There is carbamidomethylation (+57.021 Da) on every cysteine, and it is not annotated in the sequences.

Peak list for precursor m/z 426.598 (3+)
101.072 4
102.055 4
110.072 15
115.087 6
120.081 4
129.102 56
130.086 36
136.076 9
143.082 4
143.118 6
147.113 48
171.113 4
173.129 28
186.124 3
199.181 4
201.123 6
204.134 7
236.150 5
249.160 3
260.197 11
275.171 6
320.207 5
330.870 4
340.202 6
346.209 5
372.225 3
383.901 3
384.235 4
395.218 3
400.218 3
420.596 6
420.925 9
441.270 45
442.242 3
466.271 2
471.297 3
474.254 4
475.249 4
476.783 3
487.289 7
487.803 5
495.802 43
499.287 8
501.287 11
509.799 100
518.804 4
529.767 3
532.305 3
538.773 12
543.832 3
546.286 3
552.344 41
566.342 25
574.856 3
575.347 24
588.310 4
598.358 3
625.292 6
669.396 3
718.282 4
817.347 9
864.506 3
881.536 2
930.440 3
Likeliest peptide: RINVRIEHIK (confidence 0.99)
Modifications: none; Chemical formula: C56H100N20O14; Explained intensity: 65%; Bonds covered: 5 of 9; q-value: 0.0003; Protein match: Large ribosomal subunit protein eL21 (RPL21, P46778); Protein positions: 88-97; Protein's organism: Homo sapiens; Observed mass: 1276.772 Da
Assignments:
y_1 147.113
y_2 260.197
b_3 384.235
b_5^2+ 320.207
b_7 881.536
b_7^2+ 441.270
b_8^2+ 509.799
b_9^2+ 566.342
y_1-H2O 129.102
y_1-NH3 130.086
y_8-H2O^2+ 495.802
y_9-H2O^2+ 552.344
b_7-NH3 864.506
b_8-NH3^2+ 501.287
precursor-H2O^3+ 420.596
precursor-NH3^3+ 420.925
Imm-E 102.055
Imm-H 110.072

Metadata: Sampled organism(s): Homo sapiens. Experimental condition: material: brain; extract: sarkosyl-insoluble fraction; method: label-free LC-MS/MS, Q Exactive Plus. The enzyme used for digestion was trypsin. Tandem mass spectra were obtained by HCD.